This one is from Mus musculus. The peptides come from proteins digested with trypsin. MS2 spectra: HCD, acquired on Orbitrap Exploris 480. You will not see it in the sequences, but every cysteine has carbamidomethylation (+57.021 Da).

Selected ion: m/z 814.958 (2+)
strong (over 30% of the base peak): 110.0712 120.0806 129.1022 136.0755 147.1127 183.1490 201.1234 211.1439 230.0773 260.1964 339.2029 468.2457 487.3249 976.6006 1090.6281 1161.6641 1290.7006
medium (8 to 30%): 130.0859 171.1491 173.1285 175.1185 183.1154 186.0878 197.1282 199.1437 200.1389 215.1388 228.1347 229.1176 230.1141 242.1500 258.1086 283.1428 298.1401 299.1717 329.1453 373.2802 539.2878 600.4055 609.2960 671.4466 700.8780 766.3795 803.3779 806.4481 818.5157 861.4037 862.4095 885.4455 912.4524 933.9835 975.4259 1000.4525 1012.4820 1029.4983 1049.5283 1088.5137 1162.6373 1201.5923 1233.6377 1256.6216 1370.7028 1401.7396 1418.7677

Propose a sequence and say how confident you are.
  PLQEANGTFALNLLK [99%]

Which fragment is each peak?
y1 = 147.11 | y2 = 260.20 | y3 = 373.28 | y4 = 487.32 | y5 = 600.41 | y6 = 671.45 | y7 = 818.52 | y10 = 1090.63 | y11 = 1161.66 | y12 = 1290.70 | y13 = 1418.77 | b2 = 211.14 | b3 = 339.20 | b4 = 468.25 | b5 = 539.29 | b10 = 1029.50 | b12 = 1256.62 | y1-H2O = 129.10 | y1-NH3 = 130.09 | y13-NH3 = 1401.74 | y13-H2O++ = 700.88 | b10-NH3 = 1012.48 | a2 = 183.15 | parent-NH3++ = 806.45 | int(AN) = 186.09 | int(LN-CO) = 200.14 | int(LN) = 228.13 | int(QE-CO) = 230.11 | int(LQ) = 242.15 | int(QE) = 258.11 | int(ALN) = 299.17 | int(QEA) = 329.15 | imm. F = 120.08

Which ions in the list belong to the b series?
b2, b3, b4, b5, b10 and b12.